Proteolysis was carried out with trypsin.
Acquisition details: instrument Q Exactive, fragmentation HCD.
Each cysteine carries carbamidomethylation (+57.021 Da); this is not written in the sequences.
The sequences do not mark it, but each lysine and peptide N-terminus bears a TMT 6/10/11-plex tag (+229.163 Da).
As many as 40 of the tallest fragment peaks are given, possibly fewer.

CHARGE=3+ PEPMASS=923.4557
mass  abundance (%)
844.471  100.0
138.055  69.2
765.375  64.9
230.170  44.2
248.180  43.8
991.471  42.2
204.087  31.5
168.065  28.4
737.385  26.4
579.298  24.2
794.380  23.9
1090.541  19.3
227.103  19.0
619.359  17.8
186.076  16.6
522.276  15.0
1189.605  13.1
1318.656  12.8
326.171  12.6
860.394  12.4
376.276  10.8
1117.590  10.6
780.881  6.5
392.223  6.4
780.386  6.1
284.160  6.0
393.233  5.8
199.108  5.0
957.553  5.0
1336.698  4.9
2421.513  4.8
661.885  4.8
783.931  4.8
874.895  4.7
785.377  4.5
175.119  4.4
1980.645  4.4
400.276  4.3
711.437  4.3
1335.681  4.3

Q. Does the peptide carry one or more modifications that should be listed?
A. Yes, as follows: oxidation on M10.

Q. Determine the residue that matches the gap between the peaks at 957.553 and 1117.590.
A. Gap: 160.037 | Match: cysteine (C) with carbamidomethylation | Residue mass: 160.031

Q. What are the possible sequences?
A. YEGWPEVVEM[Oxidation]EGCIPQKQD
Assignment confidence: good, 90%
Also possible: n/a

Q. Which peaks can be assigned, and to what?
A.
844.471: y5
765.375: b4
230.170: cleaved tag
991.471: b6
737.385: a4
579.298: b3
1090.541: b7
227.103: int PE
619.359: y3
522.276: b2
1189.605: b8
1318.656: b9
326.171: int PEV
1117.590: y7
393.233: b1
199.108: int PE-28
957.553: y6
711.437: int PQKQ

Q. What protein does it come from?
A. Protein FAM3C (FAM3C, Q92520), residues 209 to 227.

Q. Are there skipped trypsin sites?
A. The missed-cleavage count is 1, with no cut after K17.

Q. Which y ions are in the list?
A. y3, y5, y6 and y7.